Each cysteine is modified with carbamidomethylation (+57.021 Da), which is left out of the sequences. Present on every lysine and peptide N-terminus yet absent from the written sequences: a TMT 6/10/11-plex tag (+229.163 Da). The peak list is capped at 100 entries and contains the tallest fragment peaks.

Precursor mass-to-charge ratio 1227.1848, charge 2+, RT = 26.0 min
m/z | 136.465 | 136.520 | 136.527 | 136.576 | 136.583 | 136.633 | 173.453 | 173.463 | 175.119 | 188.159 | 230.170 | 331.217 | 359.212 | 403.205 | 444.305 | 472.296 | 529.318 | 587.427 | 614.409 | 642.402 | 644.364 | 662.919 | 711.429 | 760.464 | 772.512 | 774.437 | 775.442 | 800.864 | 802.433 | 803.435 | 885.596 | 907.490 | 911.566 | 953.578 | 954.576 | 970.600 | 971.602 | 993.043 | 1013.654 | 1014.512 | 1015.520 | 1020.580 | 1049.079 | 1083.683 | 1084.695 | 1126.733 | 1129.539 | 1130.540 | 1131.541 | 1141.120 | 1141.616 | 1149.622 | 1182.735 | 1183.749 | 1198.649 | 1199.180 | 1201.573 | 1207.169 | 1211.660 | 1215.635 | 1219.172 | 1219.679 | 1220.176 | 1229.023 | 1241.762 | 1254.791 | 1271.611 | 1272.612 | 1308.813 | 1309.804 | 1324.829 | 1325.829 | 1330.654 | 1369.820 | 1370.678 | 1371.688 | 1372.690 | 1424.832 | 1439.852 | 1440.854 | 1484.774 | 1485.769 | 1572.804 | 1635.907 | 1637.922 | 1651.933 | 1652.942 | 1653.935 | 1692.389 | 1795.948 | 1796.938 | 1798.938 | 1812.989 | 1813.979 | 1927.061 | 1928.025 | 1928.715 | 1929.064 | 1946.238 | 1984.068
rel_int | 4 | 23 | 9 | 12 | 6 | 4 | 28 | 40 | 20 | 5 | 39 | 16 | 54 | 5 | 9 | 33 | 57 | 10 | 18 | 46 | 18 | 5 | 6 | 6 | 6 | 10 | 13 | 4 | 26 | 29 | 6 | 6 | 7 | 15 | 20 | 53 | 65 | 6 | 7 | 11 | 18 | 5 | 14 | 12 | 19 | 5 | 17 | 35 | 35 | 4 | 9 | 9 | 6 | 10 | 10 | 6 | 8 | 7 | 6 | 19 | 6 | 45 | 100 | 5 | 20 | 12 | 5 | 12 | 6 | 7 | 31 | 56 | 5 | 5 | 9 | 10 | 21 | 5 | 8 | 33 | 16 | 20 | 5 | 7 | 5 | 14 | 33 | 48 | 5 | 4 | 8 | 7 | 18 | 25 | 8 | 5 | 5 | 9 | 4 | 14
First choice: ELGICPDDAAVIPIKNNR
Probability: 0.99
Elemental formula: C101[13C]8H183N27[15N]2O32S | Monoisotopic mass: 2452.3514 Da | Precursor error: +1.5 ppm | Explained intensity: 36% | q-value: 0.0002 | From protein: Prolactin-inducible protein (PIP, P12273) | Position in protein: 119-136 | Neutral mass: 2452.355 Da
Interpreted peaks: 175.119 (y1) | 230.170 (cleaved tag) | 331.217 (a1) | 359.212 (b1) | 403.205 (y3) | 444.305 (a2) | 472.296 (b2) | 529.318 (b3) | 614.409 (a4) | 642.402 (b4) | 662.919 (y10++) | 711.429 (y11-H2O++) | 760.464 (y4) | 774.437 (a5) | 802.433 (b5) | 953.578 (y6-NH3) | 970.600 (y6) | 971.602 (y6 M+1) | 1014.512 (b7) | 1083.683 (y7) | 1129.539 (b8) | 1271.611 (b10) | 1324.829 (y10) | 1370.678 (b11) | 1371.688 (b11 M+1) | 1439.852 (y11) | 1651.933 (y13)

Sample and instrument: The sample comes from Homo sapiens. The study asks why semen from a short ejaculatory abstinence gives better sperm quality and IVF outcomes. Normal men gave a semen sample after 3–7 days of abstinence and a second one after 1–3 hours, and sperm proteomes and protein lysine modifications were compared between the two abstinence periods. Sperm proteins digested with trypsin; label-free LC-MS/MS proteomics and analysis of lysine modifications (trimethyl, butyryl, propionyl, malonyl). Sample details: material: sperm from semen; clinical group: normal. Digestion was done with trypsin. The instrument was Orbitrap Fusion, and the fragmentation method was HCD.